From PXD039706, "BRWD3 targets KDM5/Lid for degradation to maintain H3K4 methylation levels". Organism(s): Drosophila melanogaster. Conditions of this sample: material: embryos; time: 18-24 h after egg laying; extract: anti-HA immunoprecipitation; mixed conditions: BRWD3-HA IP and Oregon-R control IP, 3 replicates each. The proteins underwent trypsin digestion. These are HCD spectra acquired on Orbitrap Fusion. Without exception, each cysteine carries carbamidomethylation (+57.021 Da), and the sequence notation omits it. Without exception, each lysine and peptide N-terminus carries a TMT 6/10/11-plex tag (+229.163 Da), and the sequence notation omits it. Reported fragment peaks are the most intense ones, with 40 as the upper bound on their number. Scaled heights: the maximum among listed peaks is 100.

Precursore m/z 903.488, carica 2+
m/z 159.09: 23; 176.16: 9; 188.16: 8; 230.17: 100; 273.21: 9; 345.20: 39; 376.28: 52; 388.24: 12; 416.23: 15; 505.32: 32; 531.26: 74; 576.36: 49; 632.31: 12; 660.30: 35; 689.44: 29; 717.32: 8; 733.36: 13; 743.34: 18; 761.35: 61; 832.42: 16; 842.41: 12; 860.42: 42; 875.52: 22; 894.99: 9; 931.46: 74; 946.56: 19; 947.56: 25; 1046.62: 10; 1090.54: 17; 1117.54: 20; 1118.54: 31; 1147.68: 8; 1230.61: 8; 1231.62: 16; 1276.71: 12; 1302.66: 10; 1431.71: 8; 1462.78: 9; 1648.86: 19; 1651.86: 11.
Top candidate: DADETVAWIAEK
Chance of being right: 99%
Next best: none
Calculated mass: 1804.9613 Da
Share of listed intensity explained: 78%
Bonds covered: 11 of 11
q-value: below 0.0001
Protein: Spectrin alpha chain (alpha-Spec, P13395)
Taxon: Drosophila melanogaster
Neutral mass: 1804.961 Da
Peak annotations: y1 at 376.28 | y2 at 505.32 | y3 at 576.36 | y4 at 689.44 | y5 at 875.52 | y6 at 946.56 | b1 at 345.20 | b2 at 416.23 | b3 at 531.26 | b4 at 660.30 | b5 at 761.35 | b6 at 860.42 | b7 at 931.46 | b8 at 1117.54 | b9 at 1230.61 | b5-H2O at 743.34 | b6-H2O at 842.41 | a2 at 388.24 | a4 at 632.31 | a5 at 733.36 | a6 at 832.42 | imm W at 159.09 | intact tag at 230.17